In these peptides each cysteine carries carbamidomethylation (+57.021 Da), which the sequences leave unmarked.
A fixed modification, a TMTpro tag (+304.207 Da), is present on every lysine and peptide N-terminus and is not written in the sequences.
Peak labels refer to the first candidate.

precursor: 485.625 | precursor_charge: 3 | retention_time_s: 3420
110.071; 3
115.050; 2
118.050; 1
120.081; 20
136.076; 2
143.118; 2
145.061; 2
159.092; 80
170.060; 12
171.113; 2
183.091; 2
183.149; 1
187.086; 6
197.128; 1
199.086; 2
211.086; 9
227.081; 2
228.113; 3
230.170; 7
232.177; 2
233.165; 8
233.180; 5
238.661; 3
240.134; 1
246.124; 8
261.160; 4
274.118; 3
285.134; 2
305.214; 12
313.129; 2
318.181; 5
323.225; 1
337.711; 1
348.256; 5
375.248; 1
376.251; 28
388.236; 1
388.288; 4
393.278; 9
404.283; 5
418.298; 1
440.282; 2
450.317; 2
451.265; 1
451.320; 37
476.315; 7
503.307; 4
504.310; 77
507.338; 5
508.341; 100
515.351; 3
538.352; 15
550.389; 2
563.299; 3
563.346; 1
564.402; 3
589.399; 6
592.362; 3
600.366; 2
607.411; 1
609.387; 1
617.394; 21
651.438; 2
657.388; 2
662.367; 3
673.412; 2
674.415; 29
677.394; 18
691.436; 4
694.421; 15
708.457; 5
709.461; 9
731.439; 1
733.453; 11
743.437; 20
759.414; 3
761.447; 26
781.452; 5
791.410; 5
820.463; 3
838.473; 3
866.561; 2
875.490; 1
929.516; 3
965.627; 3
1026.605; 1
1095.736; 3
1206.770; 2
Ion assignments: 451.32 y1 +K; 508.34 y2 +G; 694.42 y3 +W; 781.45 y4 +S; 838.47 y5 +G; 376.25 b1 +A; 504.31 b2 +Q; 617.39 b3 +L; 674.42 b4 +G; 761.45 b5 +S; 677.39 y3-NH3; 820.46 y5-H2O; 600.37 b3-NH3; 657.39 b4-NH3; 743.44 b5-H2O; 929.52 b6-H2O; 348.26 a1; 476.32 a2; 589.40 a3; 733.45 a5; 143.12 internal LG-CO; 145.06 internal GS; 171.11 internal LG; 246.12 internal SW-CO; 274.12 internal SW; 159.09 imm. W; 305.21 tag ion
Call: AQLGSWGK [0.99]
Modifications: only the fixed ones
Monoisotopic mass: 1453.8538 Da
Intensity explained: 70%
Bond coverage: 7 of 7
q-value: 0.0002
Precursor neutral mass: 1453.853 Da
Order taken from the database: none

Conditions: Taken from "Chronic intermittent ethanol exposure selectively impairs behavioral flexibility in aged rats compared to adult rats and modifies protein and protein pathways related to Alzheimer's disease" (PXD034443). Sample species: Rattus norvegicus. Proteins were digested with trypsin. The mass spectrometer was Q Exactive HF.